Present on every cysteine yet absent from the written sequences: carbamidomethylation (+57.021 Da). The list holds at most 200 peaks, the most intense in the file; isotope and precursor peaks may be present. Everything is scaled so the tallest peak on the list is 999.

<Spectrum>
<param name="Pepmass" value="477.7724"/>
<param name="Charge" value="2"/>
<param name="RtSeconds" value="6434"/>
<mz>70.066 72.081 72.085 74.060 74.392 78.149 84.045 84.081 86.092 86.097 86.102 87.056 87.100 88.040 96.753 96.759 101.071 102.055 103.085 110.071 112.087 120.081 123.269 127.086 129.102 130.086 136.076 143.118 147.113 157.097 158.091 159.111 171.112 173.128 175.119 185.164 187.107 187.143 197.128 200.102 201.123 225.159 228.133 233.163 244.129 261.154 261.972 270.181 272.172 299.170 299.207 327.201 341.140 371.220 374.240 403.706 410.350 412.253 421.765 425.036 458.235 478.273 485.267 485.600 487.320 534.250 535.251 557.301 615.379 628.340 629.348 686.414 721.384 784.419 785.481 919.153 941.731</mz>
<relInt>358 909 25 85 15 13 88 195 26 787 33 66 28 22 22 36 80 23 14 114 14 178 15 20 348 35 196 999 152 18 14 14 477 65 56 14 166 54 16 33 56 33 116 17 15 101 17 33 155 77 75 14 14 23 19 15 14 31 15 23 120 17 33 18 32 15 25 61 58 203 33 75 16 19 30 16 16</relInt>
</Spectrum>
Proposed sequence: GLGVAVGEPR
How sure: confident, 99%
Mods: none; Bond coverage: 7 of 9; Measured neutral mass: 953.530 Da
Peaks accounted for: 143.12 is a2 | 72.08 is immonium V | 86.10 is immonium L/I | 171.11 is b2 | 70.07 is immonium P | 129.10 is int. GV-CO | 628.34 is y6 | 272.17 is y2 | 458.24 is y4 | 228.13 is b3 | 84.05 is immonium E-H2O | 299.21 is a4 | 557.30 is y5 | 175.12 is y1 | 629.35 is y6 M+1 | 270.18 is int. LGV | 87.10 is immonium L/I M+1 | 102.06 is immonium E | 784.42 is y8 | 157.10 is int. GV | 112.09 is immonium R-NH3 | 158.09 is y1-NH3 | 327.20 is b4

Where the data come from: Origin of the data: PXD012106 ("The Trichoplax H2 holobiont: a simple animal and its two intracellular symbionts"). Taxon: Trichoplax sp. H2. Sample conditions: material: whole animals. Digestion protease: trypsin. The instrument in this experiment was Q Exactive; ions were fragmented by HCD.